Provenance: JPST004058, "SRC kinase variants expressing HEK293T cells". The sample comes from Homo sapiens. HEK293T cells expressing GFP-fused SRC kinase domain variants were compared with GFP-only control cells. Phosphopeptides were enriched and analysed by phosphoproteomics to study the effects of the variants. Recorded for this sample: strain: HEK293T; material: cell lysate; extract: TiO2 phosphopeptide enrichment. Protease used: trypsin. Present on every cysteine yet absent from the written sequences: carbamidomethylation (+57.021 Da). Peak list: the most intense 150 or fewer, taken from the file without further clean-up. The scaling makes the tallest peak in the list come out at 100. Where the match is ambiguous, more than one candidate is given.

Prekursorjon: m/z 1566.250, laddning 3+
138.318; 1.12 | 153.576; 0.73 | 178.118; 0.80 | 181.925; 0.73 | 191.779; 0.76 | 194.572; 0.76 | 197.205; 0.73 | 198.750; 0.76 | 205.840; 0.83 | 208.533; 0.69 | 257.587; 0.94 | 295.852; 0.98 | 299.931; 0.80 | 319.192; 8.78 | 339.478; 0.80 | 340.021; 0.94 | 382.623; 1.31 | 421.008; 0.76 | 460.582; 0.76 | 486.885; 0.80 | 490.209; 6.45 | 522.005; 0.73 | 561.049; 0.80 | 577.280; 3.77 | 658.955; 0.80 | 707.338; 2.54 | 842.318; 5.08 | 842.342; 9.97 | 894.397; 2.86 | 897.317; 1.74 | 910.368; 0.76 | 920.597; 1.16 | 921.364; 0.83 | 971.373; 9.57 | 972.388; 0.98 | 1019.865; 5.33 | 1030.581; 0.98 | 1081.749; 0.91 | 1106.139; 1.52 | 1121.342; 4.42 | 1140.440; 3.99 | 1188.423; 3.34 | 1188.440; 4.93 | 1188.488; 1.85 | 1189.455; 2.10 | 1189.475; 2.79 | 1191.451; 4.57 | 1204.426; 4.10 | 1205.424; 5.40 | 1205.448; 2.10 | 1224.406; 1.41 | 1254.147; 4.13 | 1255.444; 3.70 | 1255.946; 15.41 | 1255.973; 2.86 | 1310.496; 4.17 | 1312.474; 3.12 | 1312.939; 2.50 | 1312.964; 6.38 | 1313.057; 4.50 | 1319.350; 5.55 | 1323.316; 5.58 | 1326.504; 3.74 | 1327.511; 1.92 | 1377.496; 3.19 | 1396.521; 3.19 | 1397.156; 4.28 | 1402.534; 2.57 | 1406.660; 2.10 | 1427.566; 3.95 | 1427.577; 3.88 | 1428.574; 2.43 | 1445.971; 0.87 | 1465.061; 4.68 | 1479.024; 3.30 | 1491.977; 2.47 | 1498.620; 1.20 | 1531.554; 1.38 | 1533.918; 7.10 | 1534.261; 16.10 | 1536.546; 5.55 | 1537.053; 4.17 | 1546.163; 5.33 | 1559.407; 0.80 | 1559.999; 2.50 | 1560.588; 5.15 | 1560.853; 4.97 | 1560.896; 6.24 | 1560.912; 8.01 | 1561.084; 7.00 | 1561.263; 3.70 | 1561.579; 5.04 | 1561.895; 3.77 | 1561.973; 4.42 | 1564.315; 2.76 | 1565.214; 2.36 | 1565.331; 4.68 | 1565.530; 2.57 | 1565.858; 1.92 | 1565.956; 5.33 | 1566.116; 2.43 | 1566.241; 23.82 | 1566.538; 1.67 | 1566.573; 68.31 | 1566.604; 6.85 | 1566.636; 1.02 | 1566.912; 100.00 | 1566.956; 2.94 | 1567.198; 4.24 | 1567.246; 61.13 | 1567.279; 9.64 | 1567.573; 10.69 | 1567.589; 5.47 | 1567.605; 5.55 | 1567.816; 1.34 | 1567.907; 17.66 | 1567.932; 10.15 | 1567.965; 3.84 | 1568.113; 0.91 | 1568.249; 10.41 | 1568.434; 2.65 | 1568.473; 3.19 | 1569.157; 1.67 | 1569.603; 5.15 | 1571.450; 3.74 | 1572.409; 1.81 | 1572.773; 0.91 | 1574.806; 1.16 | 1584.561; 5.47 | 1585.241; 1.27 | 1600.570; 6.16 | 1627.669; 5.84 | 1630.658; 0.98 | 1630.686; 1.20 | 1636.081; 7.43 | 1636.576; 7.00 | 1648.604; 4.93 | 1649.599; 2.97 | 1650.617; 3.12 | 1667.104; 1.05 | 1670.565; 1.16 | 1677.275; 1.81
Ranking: {"VEEEPEEEPEETAEDTTEDTEQDEDEEMDVGT[Phospho]DEEEETAK": 0.90}
Mods: phosphorylation on T32 | Theoretical neutral mass: 4695.7234 Da | Matched intensity: 44% | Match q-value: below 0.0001 | Protein: Endoplasmin (HSP90B1, P14625) | Taxon: Homo sapiens | Measured neutral mass: 4695.728 Da | Order taken from the database: V1-E7, P9-E11, D15-E18, D19-T20, E21-M28, D29-V30, G31-E35, T38-K40
Matched peaks:
| m/z | ion |
|---|---|
| 319.192 | y3+ |
| 577.280 | y5+ |
| 842.342 | b7+ |
| 971.373 | b8+ |
| 1188.423 | y10+ |
| 1204.426 | y20++ |
| 1312.474 | y22++ |
| 1326.504 | b11+ |
| 1327.511 | b11+ 13C |
| 1402.534 | y12+ |
| 1427.566 | b12+ |
| 1428.574 | b12+ 13C |
| 1498.620 | b13+ |
| 1560.588 | parent-NH3+++ |
| 1560.912 | parent-NH3+++ 13C |
| 1566.241 | parent+++ |
| 1566.573 | parent+++ 13C |
| 1566.912 | parent+++ 13C2 |
| 1567.246 | parent+++ 13C3 |
| 1627.669 | b14+ |